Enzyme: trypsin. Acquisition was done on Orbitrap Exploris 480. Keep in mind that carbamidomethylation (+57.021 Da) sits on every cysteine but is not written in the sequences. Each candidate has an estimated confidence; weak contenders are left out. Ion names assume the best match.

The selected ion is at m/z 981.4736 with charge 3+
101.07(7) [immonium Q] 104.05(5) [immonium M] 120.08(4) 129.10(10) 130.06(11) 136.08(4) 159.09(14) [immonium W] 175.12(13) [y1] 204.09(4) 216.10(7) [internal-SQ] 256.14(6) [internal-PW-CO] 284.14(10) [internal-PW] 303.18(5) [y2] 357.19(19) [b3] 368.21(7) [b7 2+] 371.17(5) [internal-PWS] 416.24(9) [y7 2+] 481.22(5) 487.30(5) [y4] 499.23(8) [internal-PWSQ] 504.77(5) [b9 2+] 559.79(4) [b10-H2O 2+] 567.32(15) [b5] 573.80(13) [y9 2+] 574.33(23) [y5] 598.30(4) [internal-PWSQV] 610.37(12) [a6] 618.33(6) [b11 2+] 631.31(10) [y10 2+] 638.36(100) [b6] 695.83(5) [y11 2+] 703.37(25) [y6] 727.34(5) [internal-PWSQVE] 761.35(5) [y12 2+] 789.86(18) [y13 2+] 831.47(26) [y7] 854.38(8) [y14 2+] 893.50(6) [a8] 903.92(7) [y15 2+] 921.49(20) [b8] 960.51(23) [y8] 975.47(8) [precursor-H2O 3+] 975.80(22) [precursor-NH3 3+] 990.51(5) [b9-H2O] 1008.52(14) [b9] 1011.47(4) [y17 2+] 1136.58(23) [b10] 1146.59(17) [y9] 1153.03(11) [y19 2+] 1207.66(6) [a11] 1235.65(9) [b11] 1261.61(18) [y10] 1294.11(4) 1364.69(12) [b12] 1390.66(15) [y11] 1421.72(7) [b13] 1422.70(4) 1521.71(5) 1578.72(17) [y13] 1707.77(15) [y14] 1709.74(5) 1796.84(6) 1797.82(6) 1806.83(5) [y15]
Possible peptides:
  RAEPLAPWSQVEGMEDWEKESALQR, 99%
Elemental formula: C128H196N36O42S
Monoisotopic mass: 2941.4029 Da
Precursor error: -1.3 ppm
Matched intensity: 91%
Backbone bonds with an ion: 20 of 24
Measured neutral mass: 2941.399 Da